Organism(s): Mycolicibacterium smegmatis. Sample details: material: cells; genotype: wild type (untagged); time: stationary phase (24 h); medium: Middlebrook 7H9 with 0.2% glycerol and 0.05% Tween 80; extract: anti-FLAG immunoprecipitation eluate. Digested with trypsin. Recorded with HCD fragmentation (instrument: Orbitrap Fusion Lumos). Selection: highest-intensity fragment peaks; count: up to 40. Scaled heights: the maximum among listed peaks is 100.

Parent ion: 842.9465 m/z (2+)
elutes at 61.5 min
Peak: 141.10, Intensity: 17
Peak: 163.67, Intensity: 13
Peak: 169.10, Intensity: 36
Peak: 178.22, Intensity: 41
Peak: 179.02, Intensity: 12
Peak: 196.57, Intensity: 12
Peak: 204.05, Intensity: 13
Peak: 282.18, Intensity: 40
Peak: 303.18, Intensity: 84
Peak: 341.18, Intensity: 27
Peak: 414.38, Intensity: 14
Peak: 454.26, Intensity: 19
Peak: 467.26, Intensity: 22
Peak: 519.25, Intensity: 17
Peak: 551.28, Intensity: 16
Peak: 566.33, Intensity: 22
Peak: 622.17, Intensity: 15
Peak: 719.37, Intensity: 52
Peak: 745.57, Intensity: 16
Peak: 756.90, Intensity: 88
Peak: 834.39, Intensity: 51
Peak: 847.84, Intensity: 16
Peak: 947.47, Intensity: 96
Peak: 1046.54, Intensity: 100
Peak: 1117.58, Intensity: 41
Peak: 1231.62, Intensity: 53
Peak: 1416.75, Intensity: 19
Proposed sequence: ATPALNAVLDSLTDQR - 0.99
Modified residues: none
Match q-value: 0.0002
Neutral mass: 1683.878 Da
Order not shown by the fragments: A1-T2, P3-A4, S11-L12, T13-D14, Q15-R16
Fragment matches: 141.10 = PA-CO internal, 169.10 = PA internal, 282.18 = PAL internal, 303.18 = y2, 341.18 = b4, 454.26 = b5, 467.26 = PALNA internal, 519.25 = y4, 551.28 = b6-NH3, 566.33 = PALNAV internal, 719.37 = y6, 756.90 = y14(2+), 834.39 = y7, 947.47 = y8, 1046.54 = y9, 1117.58 = y10, 1231.62 = y11